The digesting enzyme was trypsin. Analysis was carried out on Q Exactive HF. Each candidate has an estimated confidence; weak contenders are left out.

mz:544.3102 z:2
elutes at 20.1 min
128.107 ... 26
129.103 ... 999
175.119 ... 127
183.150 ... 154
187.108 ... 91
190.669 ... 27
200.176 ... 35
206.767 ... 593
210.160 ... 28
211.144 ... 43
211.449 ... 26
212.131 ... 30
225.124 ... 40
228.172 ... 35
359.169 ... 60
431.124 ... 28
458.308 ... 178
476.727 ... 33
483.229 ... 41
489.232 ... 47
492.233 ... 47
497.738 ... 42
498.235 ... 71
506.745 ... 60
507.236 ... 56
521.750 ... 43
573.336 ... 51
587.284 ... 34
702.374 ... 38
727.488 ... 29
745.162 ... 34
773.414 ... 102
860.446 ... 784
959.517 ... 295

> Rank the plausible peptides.
KVSAEDIVAR
Est. probability: 99%

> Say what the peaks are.
175.119 y1 | 458.308 y4 | 573.336 y5 | 702.374 y6 | 773.414 y7 | 860.446 y8 | 959.517 y9 | 228.172 b2 | 210.160 b2-H2O | 211.144 b2-NH3 | 200.176 a2

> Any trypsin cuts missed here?
1, located after K1.

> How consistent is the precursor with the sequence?
The calculated value is m/z 544.3089, and the resulting error is +2.3 ppm.

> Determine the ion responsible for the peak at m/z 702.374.
The ion at m/z 702.374 is y6, corresponding to the last 6 residues (EDIVAR), charge 1+.

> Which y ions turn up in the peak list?
y1, y4, y5, y6, y7, y8 and y9.